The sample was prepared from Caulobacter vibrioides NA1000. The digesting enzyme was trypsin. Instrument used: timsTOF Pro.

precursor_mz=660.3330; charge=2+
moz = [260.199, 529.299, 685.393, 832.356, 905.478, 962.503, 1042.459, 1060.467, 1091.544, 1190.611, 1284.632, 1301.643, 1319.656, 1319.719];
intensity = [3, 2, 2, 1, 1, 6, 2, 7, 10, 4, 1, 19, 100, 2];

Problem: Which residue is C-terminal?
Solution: Lysine (K)

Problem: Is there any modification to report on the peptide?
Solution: None.

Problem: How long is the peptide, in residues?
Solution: Residue count: 12.

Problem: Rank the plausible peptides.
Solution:
- EVEGGYRPGDLK	99%

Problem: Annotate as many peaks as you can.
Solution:
260.199: y2
529.299: y5
685.393: y6
905.478: y8
962.503: y9
1091.544: y10
1190.611: y11
1060.467: b10
1042.459: b10-H2O
1319.656: prec